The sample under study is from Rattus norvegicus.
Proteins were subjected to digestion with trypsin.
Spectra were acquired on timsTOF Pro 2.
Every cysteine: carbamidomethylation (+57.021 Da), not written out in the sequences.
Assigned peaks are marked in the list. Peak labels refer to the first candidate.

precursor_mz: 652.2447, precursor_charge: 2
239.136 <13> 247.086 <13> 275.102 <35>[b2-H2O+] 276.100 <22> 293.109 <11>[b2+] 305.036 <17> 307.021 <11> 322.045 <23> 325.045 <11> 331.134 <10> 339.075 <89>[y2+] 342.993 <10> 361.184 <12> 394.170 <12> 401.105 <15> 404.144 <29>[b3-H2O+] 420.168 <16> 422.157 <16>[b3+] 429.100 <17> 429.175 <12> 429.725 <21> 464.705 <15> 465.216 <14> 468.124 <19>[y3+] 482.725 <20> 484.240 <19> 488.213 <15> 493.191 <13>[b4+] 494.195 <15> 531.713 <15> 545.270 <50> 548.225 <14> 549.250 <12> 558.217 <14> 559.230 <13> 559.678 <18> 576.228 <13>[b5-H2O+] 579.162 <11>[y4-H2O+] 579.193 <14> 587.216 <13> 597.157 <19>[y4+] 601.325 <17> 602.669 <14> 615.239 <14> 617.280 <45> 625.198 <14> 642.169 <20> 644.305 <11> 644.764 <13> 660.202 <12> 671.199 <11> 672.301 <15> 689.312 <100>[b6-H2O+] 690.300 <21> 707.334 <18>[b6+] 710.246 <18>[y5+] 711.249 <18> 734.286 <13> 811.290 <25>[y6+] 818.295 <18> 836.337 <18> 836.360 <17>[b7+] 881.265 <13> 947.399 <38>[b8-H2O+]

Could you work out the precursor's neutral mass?
Multiplying (m/z − 1.00728) by 2 gives a neutral mass of 1302.475 Da.

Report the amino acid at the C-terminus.
Cysteine [C].

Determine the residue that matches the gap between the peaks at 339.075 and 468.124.
The spacing of 129.049 matches glutamate (E), whose residue mass is 129.043.

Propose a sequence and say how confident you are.
EYEATLEECC
Est. probability: 99%